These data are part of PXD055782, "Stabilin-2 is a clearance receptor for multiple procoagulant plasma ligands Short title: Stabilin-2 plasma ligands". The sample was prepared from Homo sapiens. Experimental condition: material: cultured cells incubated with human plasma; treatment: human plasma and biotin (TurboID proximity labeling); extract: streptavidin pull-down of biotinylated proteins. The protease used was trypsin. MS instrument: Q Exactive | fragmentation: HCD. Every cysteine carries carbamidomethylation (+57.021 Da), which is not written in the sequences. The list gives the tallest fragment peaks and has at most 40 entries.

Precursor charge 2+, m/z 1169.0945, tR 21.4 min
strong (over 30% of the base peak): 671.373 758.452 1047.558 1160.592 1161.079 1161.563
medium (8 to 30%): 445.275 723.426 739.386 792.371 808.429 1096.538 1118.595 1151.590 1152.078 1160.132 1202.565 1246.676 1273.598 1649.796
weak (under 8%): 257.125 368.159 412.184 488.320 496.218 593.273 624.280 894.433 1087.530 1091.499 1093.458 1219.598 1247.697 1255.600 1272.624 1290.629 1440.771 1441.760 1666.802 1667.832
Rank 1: QQQQQQQGHKAPAAHPEGQLK, fairly high
Mods: none; Mass error: +0.5 ppm; Bonds covered: 8 of 20; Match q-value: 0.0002; Neutral mass: 2336.174 Da; Stretches of unproven order: G8-H9, P12-A14, P16-E17, G18-K21
What each peak is:
m/z 445.275: y4
m/z 671.373: y6
m/z 808.429: y7
m/z 1047.558: y10
m/z 1118.595: y11
m/z 1246.676: y12
m/z 1440.771: y14
m/z 257.125: b2
m/z 1091.499: b9
m/z 1219.598: b10
m/z 1290.629: b11
m/z 1666.802: b15
m/z 1096.538: y20-NH3^2
m/z 368.159: b3-NH3
m/z 496.218: b4-NH3
m/z 624.280: b5-NH3
m/z 1202.565: b10-NH3
m/z 1272.624: b11-H2O
m/z 1273.598: b11-NH3
m/z 1649.796: b15-NH3
m/z 1087.530: b20-NH3^2
m/z 1160.592: p-NH3^2
m/z 412.184: internal PEGQ